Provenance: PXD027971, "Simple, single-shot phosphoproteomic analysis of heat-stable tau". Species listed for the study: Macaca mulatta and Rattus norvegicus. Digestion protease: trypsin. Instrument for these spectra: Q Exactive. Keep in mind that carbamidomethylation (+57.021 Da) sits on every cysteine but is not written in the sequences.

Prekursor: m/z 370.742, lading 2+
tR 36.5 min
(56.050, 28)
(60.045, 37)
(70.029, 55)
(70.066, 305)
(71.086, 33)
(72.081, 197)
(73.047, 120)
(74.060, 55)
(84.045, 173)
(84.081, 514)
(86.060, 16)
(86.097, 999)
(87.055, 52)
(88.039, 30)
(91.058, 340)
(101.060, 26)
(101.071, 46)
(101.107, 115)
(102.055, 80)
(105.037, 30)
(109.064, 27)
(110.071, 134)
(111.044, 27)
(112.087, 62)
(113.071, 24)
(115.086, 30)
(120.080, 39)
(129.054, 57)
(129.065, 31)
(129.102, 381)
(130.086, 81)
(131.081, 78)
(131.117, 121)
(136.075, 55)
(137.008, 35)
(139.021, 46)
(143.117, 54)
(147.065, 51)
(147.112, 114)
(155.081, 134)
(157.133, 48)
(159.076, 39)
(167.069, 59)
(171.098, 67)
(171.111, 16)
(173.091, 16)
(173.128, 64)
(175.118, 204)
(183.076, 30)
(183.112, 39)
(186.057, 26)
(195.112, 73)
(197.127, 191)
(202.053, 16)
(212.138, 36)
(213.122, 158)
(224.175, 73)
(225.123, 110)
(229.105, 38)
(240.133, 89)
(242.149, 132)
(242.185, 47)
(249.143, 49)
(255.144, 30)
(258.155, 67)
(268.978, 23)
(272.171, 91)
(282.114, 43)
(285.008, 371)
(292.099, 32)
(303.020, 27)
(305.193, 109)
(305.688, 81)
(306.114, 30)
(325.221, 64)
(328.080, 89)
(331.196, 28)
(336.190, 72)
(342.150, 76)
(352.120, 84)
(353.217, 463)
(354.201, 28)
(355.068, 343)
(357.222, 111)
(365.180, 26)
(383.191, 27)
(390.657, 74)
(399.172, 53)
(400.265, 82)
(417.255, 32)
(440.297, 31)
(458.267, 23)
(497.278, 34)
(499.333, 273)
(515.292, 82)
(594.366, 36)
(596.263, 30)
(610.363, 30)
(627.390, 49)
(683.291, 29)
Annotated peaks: 86.097 L/I immonium; 84.081 K-NH3 immonium; 70.066 P immonium; 499.333 y4; 175.118 y1; 72.081 V immonium; 242.149 b3; 101.107 K immonium; 400.265 y3; 305.688 y6-NH3^2; 325.221 int. VPK; 112.087 R-NH3 immonium; 143.117 a2; 627.390 y6; 610.363 y6-NH3; 171.111 b2
Ranking:
1) LGAVPKR (0.75)
2) LGAVKPR (0.10)
Two adjacent residues could be the other way round.